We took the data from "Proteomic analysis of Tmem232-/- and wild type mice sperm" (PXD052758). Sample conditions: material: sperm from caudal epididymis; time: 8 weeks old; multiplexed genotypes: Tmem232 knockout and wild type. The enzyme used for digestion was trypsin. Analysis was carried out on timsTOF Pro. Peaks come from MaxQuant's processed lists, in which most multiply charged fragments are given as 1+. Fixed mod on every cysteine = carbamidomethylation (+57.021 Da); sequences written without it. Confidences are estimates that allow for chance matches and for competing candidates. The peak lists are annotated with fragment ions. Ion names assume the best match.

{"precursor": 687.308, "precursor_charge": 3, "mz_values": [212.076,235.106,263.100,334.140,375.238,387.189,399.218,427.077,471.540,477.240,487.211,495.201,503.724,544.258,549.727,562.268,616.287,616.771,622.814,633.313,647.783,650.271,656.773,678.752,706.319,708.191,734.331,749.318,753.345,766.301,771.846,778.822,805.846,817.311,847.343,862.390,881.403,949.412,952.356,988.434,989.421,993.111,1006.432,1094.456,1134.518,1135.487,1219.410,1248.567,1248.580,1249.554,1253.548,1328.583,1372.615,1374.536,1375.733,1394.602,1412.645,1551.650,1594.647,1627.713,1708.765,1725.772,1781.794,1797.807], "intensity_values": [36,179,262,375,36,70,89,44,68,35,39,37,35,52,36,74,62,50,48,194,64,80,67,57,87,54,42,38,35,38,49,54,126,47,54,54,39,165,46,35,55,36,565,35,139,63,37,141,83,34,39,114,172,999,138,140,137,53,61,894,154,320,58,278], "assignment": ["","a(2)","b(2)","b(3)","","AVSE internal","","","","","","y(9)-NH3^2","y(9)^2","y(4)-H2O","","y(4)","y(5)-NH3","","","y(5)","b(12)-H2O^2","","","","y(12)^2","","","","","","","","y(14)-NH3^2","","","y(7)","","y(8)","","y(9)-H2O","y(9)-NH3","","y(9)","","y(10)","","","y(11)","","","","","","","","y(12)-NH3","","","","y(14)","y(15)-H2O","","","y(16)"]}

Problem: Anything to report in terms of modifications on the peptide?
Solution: No modifications to list.

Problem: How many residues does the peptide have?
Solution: The peptide is 18 residues long.

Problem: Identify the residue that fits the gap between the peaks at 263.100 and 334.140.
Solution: The step is 71.040; alanine (A) has residue mass 71.037 and matches it.

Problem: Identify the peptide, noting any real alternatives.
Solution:
- DFAVSEYNKGSNDAYHSR [0.99]

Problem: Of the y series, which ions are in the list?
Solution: y4, y5, y7, y8, y9, y10, y11, y12, y14 and y16.

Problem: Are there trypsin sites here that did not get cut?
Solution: 1, C-terminal to K9.